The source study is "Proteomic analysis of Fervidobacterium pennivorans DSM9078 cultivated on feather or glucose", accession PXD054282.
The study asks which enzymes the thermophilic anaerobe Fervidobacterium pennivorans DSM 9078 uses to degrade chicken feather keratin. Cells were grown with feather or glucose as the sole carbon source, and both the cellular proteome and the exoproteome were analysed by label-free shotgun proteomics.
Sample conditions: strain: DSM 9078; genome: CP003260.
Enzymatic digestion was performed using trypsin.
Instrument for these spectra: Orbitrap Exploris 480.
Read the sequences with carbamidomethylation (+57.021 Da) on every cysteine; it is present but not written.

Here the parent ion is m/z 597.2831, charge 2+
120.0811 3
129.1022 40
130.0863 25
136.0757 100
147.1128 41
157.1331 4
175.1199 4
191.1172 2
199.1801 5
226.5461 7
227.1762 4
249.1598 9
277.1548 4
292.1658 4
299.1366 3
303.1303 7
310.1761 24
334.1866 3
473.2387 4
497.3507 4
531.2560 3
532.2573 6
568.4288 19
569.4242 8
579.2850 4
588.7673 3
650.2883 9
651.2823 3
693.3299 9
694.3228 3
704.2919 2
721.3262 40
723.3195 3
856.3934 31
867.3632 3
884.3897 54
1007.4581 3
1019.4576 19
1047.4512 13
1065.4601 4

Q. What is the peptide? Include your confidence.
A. NRESYAYYK
Probability: 99%

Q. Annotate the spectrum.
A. 136.08 immonium Y, 884.39 b7, 147.11 y1, 129.10 y1-H2O, 721.33 b6, 856.39 a7, 130.09 y1-NH3, 310.18 y2, 1019.46 a8, 1047.45 b8, 693.33 a6, 650.29 b5, 473.24 y3, 292.17 y2-H2O, 867.36 b7-NH3, 588.77 precursor-NH3++, 531.26 y8-H2O++

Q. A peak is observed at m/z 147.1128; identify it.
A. For m/z 147.1128, the assignment is y1: the last residue (K), charge 1+.

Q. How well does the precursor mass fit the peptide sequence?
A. The error is +0.3 ppm relative to the theoretical m/z of 597.2829.

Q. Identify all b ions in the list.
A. b5, b6, b7 and b8.